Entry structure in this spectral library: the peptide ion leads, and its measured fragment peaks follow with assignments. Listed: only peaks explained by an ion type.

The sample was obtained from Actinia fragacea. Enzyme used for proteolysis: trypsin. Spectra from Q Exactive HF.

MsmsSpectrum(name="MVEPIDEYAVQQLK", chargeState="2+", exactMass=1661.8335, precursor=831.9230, masses=[101.07, 102.06, 104.05, 129.10, 136.08, 147.11, 183.15, 203.12, 211.14, 229.12, 231.12, 245.08, 257.12, 260.20, 326.17, 360.16, 371.23, 388.25, 408.14, 455.21, 479.18, 498.30, 499.29, 516.31, 615.38, 618.27, 652.35, 686.42, 689.31, 849.48, 960.51, 978.53, 1093.55, 1206.64, 1286.65, 1303.69, 1432.74], heights=[477, 470, 1058, 1215, 2659, 1636, 3105, 10000, 1097, 2122, 6304, 582, 500, 804, 1608, 1812, 616, 1128, 475, 1207, 495, 752, 687, 2345, 2068, 703, 3342, 3376, 969, 2874, 475, 1685, 5620, 1119, 482, 7651, 1290], label=["imm Q", "imm E", "imm M", "y1-H2O", "imm Y", "y1", "int PI-CO", "a2", "int PI", "int VE", "b2", "int DE", "int QQ", "y2", "int VEP", "b3", "y3-NH3", "y3", "int DEY", "int EPID", "int DEYA", "y4-H2O", "y4-NH3", "y4", "y5", "int PIDEY", "y11++", "y6", "int PIDEYA", "y7", "y8-H2O", "y8", "y9", "y10", "y11-NH3", "y11", "y12"])
How sure: 0.99